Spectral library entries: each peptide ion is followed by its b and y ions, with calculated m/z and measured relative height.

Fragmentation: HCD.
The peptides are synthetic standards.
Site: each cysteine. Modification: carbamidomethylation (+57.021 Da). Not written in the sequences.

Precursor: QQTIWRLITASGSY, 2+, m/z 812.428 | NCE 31
182.08  93 (y1); 257.12  44 (b2); 269.11  100 (y2); 326.13  20 (y3); 358.17  21 (b3)
413.17  33 (y4); 463.76  9 (b7^2); 471.26  6 (b4); 484.20  18 (y5); 520.31  8 (b8^2)
570.83  11 (b9^2); 585.25  26 (y6); 606.35  8 (b10^2); 813.44  13 (b6); 926.52  18 (b7)
967.52  32 (y9); 1039.60  66 (b8); 1140.65  23 (b9); 1153.60  57 (y10); 1211.69  34 (b10)
1266.68  22 (y11); 1298.72  19 (b11); 1355.74  18 (b12); 1367.73  71 (y12); 1442.78  9 (b13)

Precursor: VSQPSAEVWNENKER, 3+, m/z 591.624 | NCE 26
187.11  3 (b2); 315.17  1 (b3); 488.24  2 (y7^2); 537.77  3 (y8^2); 602.29  3 (y9^2)
637.81  3 (y10^2); 681.33  7 (y11^2); 729.85  100 (y12^2); 789.38  2 (y6); 793.88  5 (y13^2)
837.40  13 (y14^2); 975.46  4 (y7); 1074.53  2 (y8)

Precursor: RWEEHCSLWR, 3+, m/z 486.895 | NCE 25
175.12  11 (y1); 343.19  2 (b2); 361.18  24 (y5^2); 369.67  80 (b5^2); 429.71  28 (y6^2)
449.68  47 (b6^2); 472.23  43 (b3); 474.28  18 (y3); 493.20  25 (b7^2); 494.23  29 (y7^2)
549.74  7 (b8^2); 561.31  88 (y4); 601.27  59 (b4); 642.78  6 (b9^2); 651.79  8 (y9^2)
721.35  100 (y5); 738.33  33 (b5)

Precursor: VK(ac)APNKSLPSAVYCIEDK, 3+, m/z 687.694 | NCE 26
147.11  4 (y1); 171.11  1 (b3^2); 262.14  11 (y2); 270.18  65 (b2); 340.71  3 (b6^2)
341.22  36 (b3); 384.22  9 (b7^2); 391.18  5 (y3); 414.18  6 (y6^2); 440.77  14 (b8^2)
463.72  3 (y7^2); 489.29  3 (b9^2); 504.27  6 (y4); 532.81  4 (b10^2); 552.31  4 (b5)
568.33  11 (b11^2); 591.28  100 (y10^2); 617.86  6 (b12^2); 647.82  3 (y11^2); 664.30  18 (y5)
680.41  4 (b6); 699.39  3 (b13^2); 755.38  3 (y13^2); 767.44  14 (b7); 812.41  4 (y14^2)
827.36  52 (y6); 860.93  43 (y15^2); 880.53  46 (b8); 896.45  85 (y16^2); 926.43  23 (y7)
981.50  8 (y17^2); 997.47  18 (y8); 1084.50  22 (y9); 1135.65  7 (b11); 1181.55  76 (y10)
1234.72  1 (b12); 1294.63  4 (y11); 1381.67  7 (y12)

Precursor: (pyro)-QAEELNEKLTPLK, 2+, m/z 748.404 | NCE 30
147.11  36 (y1); 183.08  9 (b2); 260.20  11 (y2); 312.12  32 (b3); 357.25  100 (y3)
441.16  51 (b4); 458.30  32 (y4); 471.78  10 (y8^2); 528.33  22 (y9^2); 554.25  15 (b5)
570.28  7 (b10^2); 571.38  13 (y5); 592.85  19 (y10^2); 657.37  9 (y11^2); 668.29  4 (b6)
699.48  17 (y6); 797.33  17 (b7); 828.52  17 (y7); 942.56  49 (y8); 1038.51  18 (b9)
1055.65  21 (y9); 1139.56  35 (b10); 1184.69  4 (y10); 1349.69  5 (b12)

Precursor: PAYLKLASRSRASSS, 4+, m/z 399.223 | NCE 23
332.16  25 (b3); 341.18  25 (y10^3); 445.24  12 (b4); 454.73  75 (y9^2); 475.93  25 (y13^3)
499.61  100 (y14^3); 511.27  100 (y10^2)

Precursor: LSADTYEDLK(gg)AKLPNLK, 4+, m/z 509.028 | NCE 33
147.11  20 (y1); 201.12  31 (b2); 236.15  3 (y4^2); 260.20  15 (y2); 272.16  2 (b3)
374.24  5 (y3); 387.19  17 (b4); 392.26  4 (y7^2); 471.29  84 (y4); 488.24  35 (b5)
513.33  43 (y8^2); 515.96  2 (y12^3); 569.87  54 (y9^2); 584.38  31 (y5); 627.38  94 (y10^2)
651.30  6 (b6); 691.90  100 (y11^2); 712.47  24 (y6); 773.44  46 (y12^2); 783.51  58 (y7)
823.96  21 (y13^2); 881.47  29 (y14^2); 916.99  3 (y15^2); 1025.65  15 (y8); 1138.73  3 (y9)

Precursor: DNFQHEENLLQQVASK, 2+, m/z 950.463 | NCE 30
147.11  22 (y1); 230.08  58 (b2); 234.14  67 (y2); 305.18  100 (y3); 377.15  35 (b3)
404.25  55 (y4); 505.20  12 (b4); 507.70  5 (b8^2); 532.31  43 (y5); 564.24  24 (b9^2)
620.78  16 (b10^2); 642.26  39 (b5); 660.37  44 (y6); 684.81  20 (b11^2); 698.36  71 (y12^2)
748.84  34 (b12^2); 762.39  10 (y13^2); 771.31  40 (b6); 773.45  31 (y7); 798.38  13 (b13^2)
833.89  3 (b14^2); 835.93  24 (y14^2); 877.41  2 (b15^2); 886.54  13 (y8); 892.95  33 (y15^2)
900.35  27 (b7); 1000.58  20 (y9); 1014.39  30 (b8); 1127.48  57 (b9); 1129.62  33 (y10)
1240.56  46 (b10); 1258.66  33 (y11); 1368.62  15 (b11); 1395.72  15 (y12); 1496.68  2 (b12)

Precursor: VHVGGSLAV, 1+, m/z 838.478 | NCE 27
237.13  40 (b2); 336.20  63 (b3); 393.22  12 (b4); 450.25  16 (b5); 503.28  3 (y6)
537.28  25 (b6); 602.35  35 (y7); 650.36  57 (b7); 721.40  100 (b8); 739.41  28 (y8)

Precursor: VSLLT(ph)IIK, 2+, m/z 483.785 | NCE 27
147.11  8 (y1); 187.11  45 (b2); 260.20  5 (y2); 300.19  4 (b3); 373.28  6 (y3)
390.74  12 (y6^2); 434.25  4 (y7^2); 554.29  8 (y4); 667.38  26 (y5); 780.46  60 (y6)
867.50  100 (y7)

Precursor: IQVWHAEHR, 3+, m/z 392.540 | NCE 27
175.12  27 (y1); 242.15  21 (b2); 256.63  1 (y4^2); 312.18  37 (y2); 325.16  100 (y5^2)
332.68  1 (b5^2); 341.22  1 (b3); 418.20  52 (y6^2); 441.22  18 (y3); 467.74  52 (y7^2)
512.26  69 (y4); 531.77  28 (y8^2); 649.32  48 (y5); 835.40  23 (y6)

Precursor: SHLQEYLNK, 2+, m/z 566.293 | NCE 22
147.11  11 (y1); 225.10  100 (b2); 261.16  19 (y2); 338.18  39 (b3); 374.24  8 (y3)
466.24  10 (b4); 522.78  25 (y8^2); 537.30  13 (y4); 595.28  15 (b5); 666.35  14 (y5)
758.35  12 (b6); 794.40  41 (y6); 871.43  21 (b7); 907.49  98 (y7); 985.47  11 (b8)